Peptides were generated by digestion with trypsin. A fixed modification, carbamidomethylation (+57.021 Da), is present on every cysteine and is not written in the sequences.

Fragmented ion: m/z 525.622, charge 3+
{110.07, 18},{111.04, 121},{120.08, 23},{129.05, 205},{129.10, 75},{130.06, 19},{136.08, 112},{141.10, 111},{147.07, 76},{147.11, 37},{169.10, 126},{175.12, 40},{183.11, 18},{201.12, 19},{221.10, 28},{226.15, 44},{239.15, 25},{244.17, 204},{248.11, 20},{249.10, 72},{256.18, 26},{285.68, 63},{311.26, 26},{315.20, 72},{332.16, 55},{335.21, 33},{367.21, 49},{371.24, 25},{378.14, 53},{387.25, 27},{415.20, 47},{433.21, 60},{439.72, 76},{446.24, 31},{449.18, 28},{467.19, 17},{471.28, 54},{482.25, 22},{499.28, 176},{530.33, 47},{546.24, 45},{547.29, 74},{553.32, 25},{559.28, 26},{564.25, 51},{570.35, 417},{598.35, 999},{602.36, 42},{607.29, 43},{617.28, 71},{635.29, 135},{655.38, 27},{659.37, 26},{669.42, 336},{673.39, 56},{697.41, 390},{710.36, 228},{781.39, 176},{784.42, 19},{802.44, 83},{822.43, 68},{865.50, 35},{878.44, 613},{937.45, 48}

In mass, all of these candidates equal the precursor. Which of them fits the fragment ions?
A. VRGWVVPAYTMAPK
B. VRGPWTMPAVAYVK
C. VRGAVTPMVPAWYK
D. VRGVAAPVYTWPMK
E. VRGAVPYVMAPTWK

The answer is VRGWVVPAYTMAPK, option A. Matched b and y ions: 14 for A, 2 for B, 2 for C, 2 for D and 2 for E.

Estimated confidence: 0.99
Peaks accounted for:
mz,ion
147.11,y(1)
244.17,y(2)
315.20,y(3)
446.24,y(4)
547.29,y(5)
710.36,y(6)
781.39,y(7)
878.44,y(8)
439.72,y(8)²⁺
256.18,b(2)
499.28,b(4)
598.35,b(5)
697.41,b(6)
865.50,b(8)
129.10,y(1)-H2O
226.15,y(2)-H2O
239.15,b(2)-NH3
120.08,b(2)-NH3²⁺
482.25,b(4)-NH3
471.28,a(4)
570.35,a(5)
669.42,a(6)
141.10,internal PA-CO
169.10,internal PA
332.16,internal PAY
433.21,internal PAYT
467.19,internal AYTM
564.25,internal PAYTM
635.29,internal PAYTMA
136.08,Imm-Y